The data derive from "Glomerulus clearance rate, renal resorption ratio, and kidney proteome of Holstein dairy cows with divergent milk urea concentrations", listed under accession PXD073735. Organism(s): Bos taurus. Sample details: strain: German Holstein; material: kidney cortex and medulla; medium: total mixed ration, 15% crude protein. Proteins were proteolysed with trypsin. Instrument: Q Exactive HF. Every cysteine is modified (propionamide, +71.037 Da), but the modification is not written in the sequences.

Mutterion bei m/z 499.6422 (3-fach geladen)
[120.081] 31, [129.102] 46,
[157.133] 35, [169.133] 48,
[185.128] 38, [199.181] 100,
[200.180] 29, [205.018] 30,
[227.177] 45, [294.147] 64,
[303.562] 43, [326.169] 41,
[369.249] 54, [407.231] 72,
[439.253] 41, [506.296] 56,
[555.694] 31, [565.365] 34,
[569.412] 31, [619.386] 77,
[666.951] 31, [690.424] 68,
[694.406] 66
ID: ILAAPVELALVIM[+15.9949]K, near certain, 99%
PTMs: oxidation on M13
Formula: C70H125N15O18S
Theoretical neutral mass: 1495.9048 Da
Error: -0.0 ppm
Matched intensity: 75%
Cleavages seen: 9 of 13
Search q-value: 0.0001
Source protein: UDP-glucose ceramide glucosyltransferase-like 1 (UGGT1, A0AAA9TE87)
Position in protein: 334-347
Protein's organism: Bos taurus
Residues whose order the peaks leave open: P5-V6, M13-K14
Marked peaks:
y1-H2O	129.102
int LA-CO	157.133
int LA	185.128
a2	199.181
b2	227.177
y2	294.147
int PVE	326.169
b4	369.249
y3	407.231
int PVEL	439.253
y4	506.296
b6	565.365
y5	619.386
y6	690.424
b7	694.406